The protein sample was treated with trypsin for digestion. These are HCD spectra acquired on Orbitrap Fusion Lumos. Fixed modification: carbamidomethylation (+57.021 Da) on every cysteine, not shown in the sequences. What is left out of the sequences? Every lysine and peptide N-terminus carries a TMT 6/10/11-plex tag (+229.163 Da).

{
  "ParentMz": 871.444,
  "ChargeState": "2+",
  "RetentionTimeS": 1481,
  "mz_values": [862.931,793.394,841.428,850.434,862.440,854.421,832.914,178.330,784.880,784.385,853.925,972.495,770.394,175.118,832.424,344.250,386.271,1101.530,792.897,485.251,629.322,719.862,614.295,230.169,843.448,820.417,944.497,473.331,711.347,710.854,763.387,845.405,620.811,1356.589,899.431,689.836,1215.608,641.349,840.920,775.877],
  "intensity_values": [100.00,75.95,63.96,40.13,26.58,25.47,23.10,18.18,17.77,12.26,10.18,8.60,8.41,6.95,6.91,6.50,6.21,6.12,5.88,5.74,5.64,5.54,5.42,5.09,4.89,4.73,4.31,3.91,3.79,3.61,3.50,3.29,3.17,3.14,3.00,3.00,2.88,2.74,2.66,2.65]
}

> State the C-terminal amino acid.
R, arginine.

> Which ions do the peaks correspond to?
175.118,y1
485.251,y3
641.349,y4
770.394,y5
899.431,y6
614.295,y9^2
386.271,b1
843.448,b5
972.495,b6
1101.530,b7
629.322,b8^2
710.854,b9^2
784.385,b10^2
620.811,b8-NH3^2
775.877,b10-NH3^2
944.497,a6
862.440,p-H2O^2
862.931,p-NH3^2
230.169,whole tag
784.880,b10^2 isotope

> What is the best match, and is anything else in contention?
REQAEEERYFR
Assignment confidence: very strong

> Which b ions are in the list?
b1, b5, b6, b7, b8, b9 and b10.